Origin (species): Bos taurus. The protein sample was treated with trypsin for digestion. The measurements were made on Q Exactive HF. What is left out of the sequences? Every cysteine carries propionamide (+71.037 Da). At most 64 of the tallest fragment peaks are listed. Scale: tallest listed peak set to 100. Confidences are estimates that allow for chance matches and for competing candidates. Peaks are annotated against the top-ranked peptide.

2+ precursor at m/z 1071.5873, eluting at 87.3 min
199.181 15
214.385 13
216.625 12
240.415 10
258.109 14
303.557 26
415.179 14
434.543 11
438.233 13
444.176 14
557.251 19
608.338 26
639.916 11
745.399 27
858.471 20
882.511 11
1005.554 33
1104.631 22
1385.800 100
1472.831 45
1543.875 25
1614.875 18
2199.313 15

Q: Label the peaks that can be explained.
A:
ion	m/z
y4	438.23
y6	608.34
y7	745.40
y8	858.47
y9	1005.55
y10	1104.63
y13	1385.80
y14	1472.83
y15	1543.88
y16	1614.88
a2	199.18
internal GEA	258.11
internal LDGE	415.18

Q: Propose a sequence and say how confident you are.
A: LLDGEAASPALVFLHGLFGSK
Probability correct: 0.99

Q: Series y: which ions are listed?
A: y4, y6, y7, y8, y9, y10, y13, y14, y15 and y16.

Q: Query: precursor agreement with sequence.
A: The mass error is +3.7 ppm, as the calculated m/z is 1071.5833.